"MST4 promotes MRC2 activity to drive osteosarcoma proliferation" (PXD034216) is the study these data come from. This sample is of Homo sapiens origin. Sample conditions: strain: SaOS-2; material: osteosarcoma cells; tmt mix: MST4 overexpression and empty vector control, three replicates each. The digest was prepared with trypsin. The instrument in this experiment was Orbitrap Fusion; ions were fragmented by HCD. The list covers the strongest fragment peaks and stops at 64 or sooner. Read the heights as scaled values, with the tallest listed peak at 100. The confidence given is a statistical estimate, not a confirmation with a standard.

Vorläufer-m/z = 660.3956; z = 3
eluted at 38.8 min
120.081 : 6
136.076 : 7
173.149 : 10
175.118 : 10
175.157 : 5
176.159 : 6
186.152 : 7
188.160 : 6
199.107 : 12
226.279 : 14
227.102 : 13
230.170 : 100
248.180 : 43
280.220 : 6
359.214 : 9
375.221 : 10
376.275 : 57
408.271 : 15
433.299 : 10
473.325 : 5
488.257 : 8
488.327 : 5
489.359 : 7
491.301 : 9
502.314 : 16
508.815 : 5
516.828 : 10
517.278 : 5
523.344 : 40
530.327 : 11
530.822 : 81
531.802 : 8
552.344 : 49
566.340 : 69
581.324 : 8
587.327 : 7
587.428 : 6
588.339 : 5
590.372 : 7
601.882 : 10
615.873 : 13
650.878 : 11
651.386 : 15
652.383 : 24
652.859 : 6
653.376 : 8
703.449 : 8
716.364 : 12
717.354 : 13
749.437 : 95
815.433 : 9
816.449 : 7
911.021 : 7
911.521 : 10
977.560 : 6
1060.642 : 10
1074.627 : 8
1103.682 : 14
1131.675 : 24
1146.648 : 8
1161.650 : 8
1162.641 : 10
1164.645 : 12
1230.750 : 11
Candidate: [+229.1629]-K[+229.1629]VESTGAVPEFK[+229.1629] 99%
Modifications: a TMT 6/10/11-plex tag on the N-terminus, a TMT 6/10/11-plex tag on K1 and a TMT 6/10/11-plex tag on K12
Chemical formula: C82[13C]12H154N17[15N]3O25
Calculated mass: 1978.1708 Da
Error: -2.9 ppm
Share of listed intensity explained: 60%
Bond coverage: 9 of 11
Observed mass: 1978.165 Da
Matched peaks: imm F at 120.08 | int(PE-CO) at 199.11 | int(PE) at 227.10 | tag ion at 230.17 | y4++ at 375.22 | y1 at 376.28 | b3++ at 408.27 | b5++ at 502.31 | y2 at 523.34 | b6++ at 530.82 | b7++ at 566.34 | b1 at 587.43 | b8++ at 615.87 | y3 at 652.38 | y4 at 749.44 | b6 at 1060.64 | a7 at 1103.68 | b7 at 1131.68 | y9-H2O at 1146.65 | y9 at 1164.65 | b8 at 1230.75